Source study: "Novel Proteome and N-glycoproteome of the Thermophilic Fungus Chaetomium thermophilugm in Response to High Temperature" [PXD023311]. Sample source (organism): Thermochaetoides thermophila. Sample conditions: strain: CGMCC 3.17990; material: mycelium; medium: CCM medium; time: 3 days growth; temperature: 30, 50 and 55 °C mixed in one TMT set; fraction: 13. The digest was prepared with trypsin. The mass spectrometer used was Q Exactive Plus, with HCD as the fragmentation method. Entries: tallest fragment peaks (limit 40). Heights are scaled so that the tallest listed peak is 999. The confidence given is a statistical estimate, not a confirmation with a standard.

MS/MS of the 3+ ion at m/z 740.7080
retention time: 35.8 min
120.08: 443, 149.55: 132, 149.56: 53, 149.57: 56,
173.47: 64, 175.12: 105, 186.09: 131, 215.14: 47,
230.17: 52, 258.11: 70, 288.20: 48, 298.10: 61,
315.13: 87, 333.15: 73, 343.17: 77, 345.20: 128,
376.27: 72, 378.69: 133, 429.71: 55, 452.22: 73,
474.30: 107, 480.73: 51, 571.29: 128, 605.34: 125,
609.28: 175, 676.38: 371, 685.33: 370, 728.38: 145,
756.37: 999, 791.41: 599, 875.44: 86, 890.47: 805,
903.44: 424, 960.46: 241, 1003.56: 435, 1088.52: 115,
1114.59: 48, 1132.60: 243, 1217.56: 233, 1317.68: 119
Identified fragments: 175.12 = y1 +R, 288.20 = y2 +I, 474.30 = y4 +SV, 605.34 = y5 +M, 676.38 = y6 +A, 791.41 = y7 +D, 890.47 = y8 +V, 1003.56 = y9 +I, 1132.60 = y10 +E, 1317.68 = y12 +GQ, 345.20 = b1 +[TMT6plex]-D, 571.29 = b3 +PE, 685.33 = b4 +N, 756.37 = b5 +A, 903.44 = b6 +F, 960.46 = b7 +G, 1088.52 = b8 +Q, 1217.56 = b9 +E, 1114.59 = y10-H2O, 728.38 = a5, 875.44 = a6, 186.09 = int. NA, 258.11 = int. QE, 315.13 = int. ENA, 333.15 = int. NAF, 120.08 = immonium F, 230.17 = intact tag
Peptide candidates:
- [TMT6plex]-DPENAFGQEIVDAMSVIR [near certain, 99%]
Modified residues: a TMT 6/10/11-plex tag on the N-terminus
Calculated monoisotopic mass: 2219.1095 Da
Precursor error: -3.3 ppm
Explained intensity: 87%
Protein match: TATA-binding protein-associated factor mot1 (CTHT_0026210, G0S6C0)
Location: 1104-1121
Organism: Chaetomium thermophilum
Measured neutral mass: 2219.102 Da
Order taken from the database: P2-E3, S15-V16